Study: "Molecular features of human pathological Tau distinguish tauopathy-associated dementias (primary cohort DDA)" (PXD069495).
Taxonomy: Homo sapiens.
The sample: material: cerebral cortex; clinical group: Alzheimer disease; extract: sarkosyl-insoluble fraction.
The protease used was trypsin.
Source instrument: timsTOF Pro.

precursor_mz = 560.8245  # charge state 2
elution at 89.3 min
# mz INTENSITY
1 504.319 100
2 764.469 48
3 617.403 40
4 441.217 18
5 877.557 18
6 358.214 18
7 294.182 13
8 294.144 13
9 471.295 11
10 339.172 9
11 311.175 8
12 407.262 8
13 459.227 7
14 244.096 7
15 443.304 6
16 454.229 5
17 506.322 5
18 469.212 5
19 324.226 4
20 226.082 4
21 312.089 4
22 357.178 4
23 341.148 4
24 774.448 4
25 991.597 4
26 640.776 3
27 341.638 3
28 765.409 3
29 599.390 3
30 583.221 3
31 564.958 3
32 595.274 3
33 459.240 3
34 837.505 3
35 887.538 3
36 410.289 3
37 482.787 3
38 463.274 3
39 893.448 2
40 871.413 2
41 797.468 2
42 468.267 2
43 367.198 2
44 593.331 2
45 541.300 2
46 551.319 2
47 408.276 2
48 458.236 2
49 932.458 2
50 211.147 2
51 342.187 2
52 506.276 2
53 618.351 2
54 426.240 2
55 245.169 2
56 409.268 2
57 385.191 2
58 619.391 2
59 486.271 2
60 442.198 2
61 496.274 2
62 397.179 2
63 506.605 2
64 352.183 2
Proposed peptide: ENIFLPLFK - almost certain, 99%
PTMs: none
Molecular formula: C56H85N11O13
Monoisotopic mass: 1119.6328 Da
Share of listed intensity explained: 62%
Protein match: AMP deaminase 3 (AMPD3, Q01432)
Observed mass: 1119.634 Da
Termini: one end was not made by the enzyme
Peak annotations:
ion	m/z
y4	504.319
y6	764.469
y5	617.403
y7	877.557
int(FLP)	358.214
y2	294.182
int(IFLP)	471.295
b3-H2O	339.172
y3	407.262
b2	244.096
int(LPL)	324.226
b2-H2O	226.082
b3	357.178
y8	991.597